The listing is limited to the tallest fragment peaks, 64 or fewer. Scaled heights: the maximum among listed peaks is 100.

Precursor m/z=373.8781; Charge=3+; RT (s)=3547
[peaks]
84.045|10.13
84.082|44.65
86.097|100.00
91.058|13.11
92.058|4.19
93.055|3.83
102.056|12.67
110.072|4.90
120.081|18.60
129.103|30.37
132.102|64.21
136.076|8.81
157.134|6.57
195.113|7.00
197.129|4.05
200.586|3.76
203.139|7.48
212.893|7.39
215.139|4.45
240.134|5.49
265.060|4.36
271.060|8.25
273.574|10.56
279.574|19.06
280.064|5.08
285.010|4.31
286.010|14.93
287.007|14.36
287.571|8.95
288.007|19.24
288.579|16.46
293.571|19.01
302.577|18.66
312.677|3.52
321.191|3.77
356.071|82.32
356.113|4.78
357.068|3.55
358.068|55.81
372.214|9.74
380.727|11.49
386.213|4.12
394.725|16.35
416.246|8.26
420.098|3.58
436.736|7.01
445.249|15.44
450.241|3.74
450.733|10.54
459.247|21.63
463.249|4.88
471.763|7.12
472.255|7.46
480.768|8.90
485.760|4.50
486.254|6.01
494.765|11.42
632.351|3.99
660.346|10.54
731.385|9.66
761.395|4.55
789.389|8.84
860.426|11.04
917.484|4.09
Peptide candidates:
#1 KELRNFEAL, 98%
Modified residues: none
Molecular formula: C50H82N14O15
Calculated mass: 1118.6084 Da
Bonds covered: 4 of 8
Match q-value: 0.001
Source protein: HMG box transcription factor BBX (BBX, Q8WY36)
Location: 368-376
Identified fragments: 132.102 -> y1 +L; 203.139 -> y2 +A; 321.191 -> b5(2+); 394.725 -> b6(2+) +F; 917.484 -> b7 +E; 459.247 -> b7(2+); 494.765 -> b8(2+) +A; 731.385 -> y6-18; 240.134 -> b2-18; 312.677 -> b5-17(2+); 386.213 -> b6-17(2+); 450.241 -> b7-18(2+); 450.733 -> b7-17(2+); 485.760 -> b8-18(2+); 486.254 -> b8-17(2+); 84.045 -> imm(E-18); 84.082 -> imm(K-17); 86.097 -> imm(L/I); 102.056 -> imm(E); 120.081 -> imm(F)

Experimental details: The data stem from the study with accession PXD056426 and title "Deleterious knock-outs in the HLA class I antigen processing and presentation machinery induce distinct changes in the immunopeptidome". This one is from Homo sapiens. Recorded for this sample: strain: HAP1; material: cultured cells; extract: HLA class I immunopeptides (W6/32 immunoprecipitation). Prep note: protease digestion skipped. Setup: Q Exactive HF, HCD.